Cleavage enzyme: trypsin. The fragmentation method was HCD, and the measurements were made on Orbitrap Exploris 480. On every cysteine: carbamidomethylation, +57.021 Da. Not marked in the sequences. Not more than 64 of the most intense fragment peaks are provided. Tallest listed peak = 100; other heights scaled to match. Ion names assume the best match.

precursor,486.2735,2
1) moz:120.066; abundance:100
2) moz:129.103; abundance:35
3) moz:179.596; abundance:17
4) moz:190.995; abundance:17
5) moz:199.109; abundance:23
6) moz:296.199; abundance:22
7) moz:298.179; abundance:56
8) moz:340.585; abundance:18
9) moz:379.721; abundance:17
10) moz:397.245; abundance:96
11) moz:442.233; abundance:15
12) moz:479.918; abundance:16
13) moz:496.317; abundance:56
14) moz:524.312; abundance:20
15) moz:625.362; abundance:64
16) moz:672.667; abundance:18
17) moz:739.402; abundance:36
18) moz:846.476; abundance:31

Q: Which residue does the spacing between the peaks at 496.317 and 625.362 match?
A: The two peaks differ by 129.045; this matches glutamate (E), residue mass 129.043.

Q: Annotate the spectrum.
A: 120.066 [y1] | 199.109 [b2] | 298.179 [b3] | 397.245 [b4] | 496.317 [b5] | 625.362 [b6] | 739.402 [b7] | 296.199 [internal PVV] | 442.233 [internal VVEN] | 524.312 [internal PVVVE]

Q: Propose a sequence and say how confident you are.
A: TPVVVENIT (confidence 98%)

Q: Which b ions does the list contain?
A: b2, b3, b4, b5, b6 and b7.

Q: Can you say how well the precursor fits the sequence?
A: The calculated m/z equals 486.2740; accordingly, the error equals -1.1 ppm.

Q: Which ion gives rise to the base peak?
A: It is y1 at m/z 120.066: the last residue (T), charge 1+.

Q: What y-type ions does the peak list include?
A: y1.